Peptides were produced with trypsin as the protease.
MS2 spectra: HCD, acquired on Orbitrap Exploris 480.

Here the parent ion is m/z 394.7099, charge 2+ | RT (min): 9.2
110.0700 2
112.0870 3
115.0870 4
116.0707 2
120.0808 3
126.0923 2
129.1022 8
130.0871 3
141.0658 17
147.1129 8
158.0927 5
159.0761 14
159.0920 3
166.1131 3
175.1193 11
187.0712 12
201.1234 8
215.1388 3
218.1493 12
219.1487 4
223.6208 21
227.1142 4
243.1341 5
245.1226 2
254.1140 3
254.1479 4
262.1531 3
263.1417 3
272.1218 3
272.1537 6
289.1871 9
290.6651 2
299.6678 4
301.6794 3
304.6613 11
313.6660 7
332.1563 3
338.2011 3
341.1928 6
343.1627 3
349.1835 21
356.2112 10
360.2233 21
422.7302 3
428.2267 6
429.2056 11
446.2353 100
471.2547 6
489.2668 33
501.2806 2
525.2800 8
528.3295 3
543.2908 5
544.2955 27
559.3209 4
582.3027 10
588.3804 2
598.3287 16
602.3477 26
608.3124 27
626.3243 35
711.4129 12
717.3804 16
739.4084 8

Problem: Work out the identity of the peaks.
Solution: 147.11 y1 +K | 218.15 y2 +A | 289.19 y3 +A | 360.22 y4 +A | 489.27 y5 +E | 602.35 y6 +I | 301.68 y6++ | 717.38 y7 +D | 187.07 b2 +AD | 129.10 y1-H2O | 130.09 y1-NH3 | 201.12 y2-NH3 | 471.25 y5-H2O | 159.08 a2 | 254.11 EAA-H2O internal | 272.12 EAA internal | 343.16 EAAA internal

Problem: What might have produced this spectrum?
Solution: ADIEAAAK
Conf.: high, 99%
Alternatives: nothing close

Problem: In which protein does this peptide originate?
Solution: 2-isopropylmalate synthase (leuA, B2ULC1), residues 79 to 86.